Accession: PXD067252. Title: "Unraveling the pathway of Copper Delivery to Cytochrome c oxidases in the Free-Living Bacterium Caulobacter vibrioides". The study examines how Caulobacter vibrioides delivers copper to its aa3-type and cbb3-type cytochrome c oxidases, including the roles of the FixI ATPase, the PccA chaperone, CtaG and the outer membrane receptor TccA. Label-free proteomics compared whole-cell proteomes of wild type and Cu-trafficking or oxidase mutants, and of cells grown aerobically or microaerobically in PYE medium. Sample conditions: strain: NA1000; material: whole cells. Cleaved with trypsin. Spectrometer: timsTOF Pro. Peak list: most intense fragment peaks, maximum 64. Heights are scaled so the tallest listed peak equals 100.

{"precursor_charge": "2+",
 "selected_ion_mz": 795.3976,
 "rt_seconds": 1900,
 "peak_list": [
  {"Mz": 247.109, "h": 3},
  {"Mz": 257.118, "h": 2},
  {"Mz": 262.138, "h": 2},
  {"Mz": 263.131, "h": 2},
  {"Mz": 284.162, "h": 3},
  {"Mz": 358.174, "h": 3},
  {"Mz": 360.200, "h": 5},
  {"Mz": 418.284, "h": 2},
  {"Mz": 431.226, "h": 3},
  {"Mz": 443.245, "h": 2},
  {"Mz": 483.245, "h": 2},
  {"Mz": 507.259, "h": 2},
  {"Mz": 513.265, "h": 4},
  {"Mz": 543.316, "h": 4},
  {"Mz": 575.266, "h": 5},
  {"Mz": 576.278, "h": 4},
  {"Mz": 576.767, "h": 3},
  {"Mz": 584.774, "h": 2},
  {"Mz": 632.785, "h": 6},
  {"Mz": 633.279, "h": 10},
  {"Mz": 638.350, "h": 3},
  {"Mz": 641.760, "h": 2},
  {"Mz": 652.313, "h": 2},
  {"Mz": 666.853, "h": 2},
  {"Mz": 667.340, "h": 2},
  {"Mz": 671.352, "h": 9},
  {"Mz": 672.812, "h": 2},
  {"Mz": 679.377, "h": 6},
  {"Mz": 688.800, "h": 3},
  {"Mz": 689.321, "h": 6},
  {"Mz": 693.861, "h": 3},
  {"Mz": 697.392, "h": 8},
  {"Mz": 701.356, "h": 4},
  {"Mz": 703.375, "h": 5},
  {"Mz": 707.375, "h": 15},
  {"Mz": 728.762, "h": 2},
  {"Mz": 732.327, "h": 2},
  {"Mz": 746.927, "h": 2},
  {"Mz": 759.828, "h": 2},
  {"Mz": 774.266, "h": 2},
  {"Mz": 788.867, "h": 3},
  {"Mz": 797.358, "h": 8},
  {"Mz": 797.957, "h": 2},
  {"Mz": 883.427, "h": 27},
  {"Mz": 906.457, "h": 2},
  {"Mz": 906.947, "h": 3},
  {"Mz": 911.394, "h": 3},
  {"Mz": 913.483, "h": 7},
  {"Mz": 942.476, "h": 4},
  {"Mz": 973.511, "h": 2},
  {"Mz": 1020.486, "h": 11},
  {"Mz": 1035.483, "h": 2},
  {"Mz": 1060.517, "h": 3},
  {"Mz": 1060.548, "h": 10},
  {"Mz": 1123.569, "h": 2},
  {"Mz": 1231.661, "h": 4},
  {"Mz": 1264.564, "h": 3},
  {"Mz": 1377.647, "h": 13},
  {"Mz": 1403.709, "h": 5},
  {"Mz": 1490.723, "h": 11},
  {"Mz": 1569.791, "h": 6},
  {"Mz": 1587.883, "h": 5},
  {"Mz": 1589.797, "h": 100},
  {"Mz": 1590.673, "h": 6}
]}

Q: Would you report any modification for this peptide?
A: No, nothing to report.

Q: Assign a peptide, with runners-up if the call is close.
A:
- VLIDEHPDAYYVR	very strong

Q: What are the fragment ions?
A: y9++ at 575.266, y10++ at 632.785, y5 at 671.352, a6 at 679.377, y11++ at 689.321, b6 at 707.375, y7 at 883.427, y8 at 1020.486, y10 at 1264.564, y11 at 1377.647, y12 at 1490.723, prec at 1589.797

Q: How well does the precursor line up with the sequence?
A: The computed m/z is 795.4016; the error is therefore -5.0 ppm.

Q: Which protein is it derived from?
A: aldehyde dehydrogenase (NAD(+)) (CCNA_01274, A0A0H3C7Q9), residues 366 to 378.

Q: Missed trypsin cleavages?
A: No missed cleavages.

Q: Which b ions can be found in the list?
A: b6.